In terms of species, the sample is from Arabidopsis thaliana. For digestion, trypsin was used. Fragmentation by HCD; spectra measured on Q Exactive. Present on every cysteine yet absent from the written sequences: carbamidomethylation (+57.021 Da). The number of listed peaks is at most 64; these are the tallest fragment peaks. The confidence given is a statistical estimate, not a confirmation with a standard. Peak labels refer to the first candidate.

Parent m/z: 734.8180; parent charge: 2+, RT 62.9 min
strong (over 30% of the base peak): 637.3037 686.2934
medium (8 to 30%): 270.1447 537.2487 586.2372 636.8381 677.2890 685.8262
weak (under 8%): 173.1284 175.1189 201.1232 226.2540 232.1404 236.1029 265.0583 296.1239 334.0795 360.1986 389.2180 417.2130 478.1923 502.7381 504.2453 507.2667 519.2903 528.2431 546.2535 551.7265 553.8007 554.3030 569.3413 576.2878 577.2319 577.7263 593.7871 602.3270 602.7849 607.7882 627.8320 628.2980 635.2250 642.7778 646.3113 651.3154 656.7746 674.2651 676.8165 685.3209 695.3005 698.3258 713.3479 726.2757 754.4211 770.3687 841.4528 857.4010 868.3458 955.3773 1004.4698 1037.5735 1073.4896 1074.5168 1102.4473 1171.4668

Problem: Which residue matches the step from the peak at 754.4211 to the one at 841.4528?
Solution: It works out to 87.0317, which fits serine (S) (residue mass 87.0320).

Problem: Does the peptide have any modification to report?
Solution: Yes, the peptide bears phosphorylation on S1 and phosphorylation on S3.

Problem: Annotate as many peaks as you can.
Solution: 175.12 y1; 554.30 y4; 754.42 y6; 841.45 y7; 1037.57 y9; 519.29 y9^2; 602.78 y10^2; 651.32 y11^2; 265.06 b2; 553.80 y10-H3PO4^2; 593.79 y10-H2O^2; 602.33 y11-H3PO4^2; 334.08 b3-H3PO4; 685.83 precursor-H3PO4^2

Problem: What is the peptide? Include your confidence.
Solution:
  S[+79.9663]PS[+79.9663]PVSSIHLER (prob. 99%)

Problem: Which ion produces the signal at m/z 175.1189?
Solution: Ion y1 is the peak at m/z 175.1189: the last residue (R), charge 1+.

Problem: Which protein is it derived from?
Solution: Uncharacterized protein T25B15_20 (T25B15_20, Q9FT57), residues 482 to 493 (shared; other genes: 3).

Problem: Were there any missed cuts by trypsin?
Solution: None.

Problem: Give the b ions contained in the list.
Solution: b2.